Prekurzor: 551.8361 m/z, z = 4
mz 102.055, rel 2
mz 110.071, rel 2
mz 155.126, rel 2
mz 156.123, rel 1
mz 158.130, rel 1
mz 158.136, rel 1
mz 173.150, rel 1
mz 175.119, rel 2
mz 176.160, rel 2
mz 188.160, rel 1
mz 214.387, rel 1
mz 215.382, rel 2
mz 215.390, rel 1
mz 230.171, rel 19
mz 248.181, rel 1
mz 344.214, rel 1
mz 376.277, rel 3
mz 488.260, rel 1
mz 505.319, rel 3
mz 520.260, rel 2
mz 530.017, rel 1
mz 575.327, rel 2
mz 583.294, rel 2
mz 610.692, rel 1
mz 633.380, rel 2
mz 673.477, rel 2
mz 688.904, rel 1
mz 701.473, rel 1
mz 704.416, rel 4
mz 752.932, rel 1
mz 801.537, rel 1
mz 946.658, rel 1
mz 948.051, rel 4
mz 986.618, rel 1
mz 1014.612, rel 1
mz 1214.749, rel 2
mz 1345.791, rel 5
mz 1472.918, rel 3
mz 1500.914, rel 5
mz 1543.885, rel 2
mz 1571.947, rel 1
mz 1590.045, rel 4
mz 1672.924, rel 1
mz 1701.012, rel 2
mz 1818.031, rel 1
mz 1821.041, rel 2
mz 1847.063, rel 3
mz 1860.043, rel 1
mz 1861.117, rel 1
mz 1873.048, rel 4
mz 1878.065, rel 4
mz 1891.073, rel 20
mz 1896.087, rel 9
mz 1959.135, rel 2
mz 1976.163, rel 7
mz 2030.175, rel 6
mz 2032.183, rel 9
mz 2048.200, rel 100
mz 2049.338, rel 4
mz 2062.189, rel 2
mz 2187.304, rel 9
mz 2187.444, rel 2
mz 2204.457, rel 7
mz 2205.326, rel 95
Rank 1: (+229.16)-NK(+229.16)QGQK(+229.16)EAQEK(+229.16) (probable)
Elemental formula: C84[13C]16H170N22[15N]4O28; Precursor error: +2.6 ppm; Cleavages seen: 7 of 10; Source protein: ATP-dependent RNA helicase DHX29 (DHX29, Q7Z478); Organism: Homo sapiens; Observed mass: 2203.315 Da; Order not shown by the fragments: Q3-Q5, K6-E7
Labelled peaks:
376.277 y1
505.319 y2
633.380 y3
704.416 y4
1861.117 y10
344.214 b1
701.473 b2
1014.612 b5
1500.914 b7
1571.947 b8
673.477 a2
801.537 a3
986.618 a5
1472.918 a7
102.055 Imm-E
230.171 cleaved tag

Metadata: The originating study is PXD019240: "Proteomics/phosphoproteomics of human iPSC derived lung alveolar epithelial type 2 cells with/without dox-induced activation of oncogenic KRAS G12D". The material is from Homo sapiens. Experimental condition: strain: iPSC line with NKX2-1 GFP and SFTPC tdTomato reporters; material: iPSC-derived alveolar epithelial type 2 cells; genotype: doxycycline-inducible KRAS G12D in AAVS1; extract: whole proteome; tmt mix: doxycycline vs vehicle. Enzyme used for proteolysis: trypsin. Analysis was carried out on Q Exactive HF-X. The peak lists were processed by MaxQuant, which moves fragments of known charge to their 1+ m/z.